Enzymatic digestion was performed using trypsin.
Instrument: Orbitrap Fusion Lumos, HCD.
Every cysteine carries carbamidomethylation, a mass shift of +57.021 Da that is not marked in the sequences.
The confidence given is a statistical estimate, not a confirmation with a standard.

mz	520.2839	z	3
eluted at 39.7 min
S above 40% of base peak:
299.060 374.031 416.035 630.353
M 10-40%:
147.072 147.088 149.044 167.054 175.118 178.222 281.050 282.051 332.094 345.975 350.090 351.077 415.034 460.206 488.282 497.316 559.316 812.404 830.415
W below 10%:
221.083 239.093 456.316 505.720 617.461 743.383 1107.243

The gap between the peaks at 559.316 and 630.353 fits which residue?
Here the gap is 71.037, a match for alanine (A) with its residue mass of 71.037.

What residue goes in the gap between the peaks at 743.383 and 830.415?
A gap of 87.032 fits serine (S), residue mass 87.032.

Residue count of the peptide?
Residues: 15.

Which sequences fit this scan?
1. RVLAGMDSVAALAER (99%)

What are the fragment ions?
y1 175.118, y4 488.282, b5 497.316, y5 559.316, y6 630.353, b7 743.383, b8-H2O 812.404, b8 830.415

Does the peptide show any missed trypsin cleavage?
1: after R1.